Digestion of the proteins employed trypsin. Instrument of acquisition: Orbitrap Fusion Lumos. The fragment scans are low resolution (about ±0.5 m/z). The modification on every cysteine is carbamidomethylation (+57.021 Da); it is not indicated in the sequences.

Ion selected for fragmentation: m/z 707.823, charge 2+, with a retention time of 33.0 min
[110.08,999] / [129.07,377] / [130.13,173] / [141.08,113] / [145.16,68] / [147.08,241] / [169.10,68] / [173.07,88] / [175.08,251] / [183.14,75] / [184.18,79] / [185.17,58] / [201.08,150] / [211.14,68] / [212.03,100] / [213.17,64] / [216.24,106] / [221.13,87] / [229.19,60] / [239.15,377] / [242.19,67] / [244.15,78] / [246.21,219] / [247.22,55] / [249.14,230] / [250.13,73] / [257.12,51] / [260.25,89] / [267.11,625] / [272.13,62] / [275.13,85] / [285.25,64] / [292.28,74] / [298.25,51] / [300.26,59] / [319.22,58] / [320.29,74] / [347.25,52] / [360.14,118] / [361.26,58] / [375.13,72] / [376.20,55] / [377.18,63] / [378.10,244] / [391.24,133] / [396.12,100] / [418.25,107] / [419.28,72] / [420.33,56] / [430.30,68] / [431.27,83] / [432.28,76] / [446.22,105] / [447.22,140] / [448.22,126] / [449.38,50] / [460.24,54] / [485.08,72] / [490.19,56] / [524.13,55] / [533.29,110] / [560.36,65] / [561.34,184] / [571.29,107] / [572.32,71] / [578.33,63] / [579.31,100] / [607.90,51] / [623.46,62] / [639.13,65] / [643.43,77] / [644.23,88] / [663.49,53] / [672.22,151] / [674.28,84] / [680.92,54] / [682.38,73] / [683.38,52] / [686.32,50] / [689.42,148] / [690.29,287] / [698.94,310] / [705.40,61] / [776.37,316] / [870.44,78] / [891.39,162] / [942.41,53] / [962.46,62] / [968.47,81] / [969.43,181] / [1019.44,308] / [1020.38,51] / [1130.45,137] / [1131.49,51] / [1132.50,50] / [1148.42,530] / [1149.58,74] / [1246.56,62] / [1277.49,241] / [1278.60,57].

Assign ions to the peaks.
175.08 y1 | 246.21 y2 | 377.18 y3 | 490.19 y4 | 705.40 y6 | 776.37 y7 | 891.39 y8 | 446.22 y8(2+) | 962.46 y9 | 1019.44 y10 | 1148.42 y11 | 1277.49 y12 | 267.11 b2 | 396.12 b3 | 524.13 b5 | 639.13 b6 | 229.19 y2-NH3 | 360.14 y3-NH3 | 1130.45 y11-H2O | 249.14 b2-H2O | 378.10 b3-H2O | 239.15 a2 | 698.94 precursor-H2O(2+) | 1149.58 y11+i | 1278.60 y12+i

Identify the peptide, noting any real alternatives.
HEEGADANTLMAR, confident, 99%

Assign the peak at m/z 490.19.
mz=490.19; ion=y4; description=the last 4 residues (LMAR), charge 1+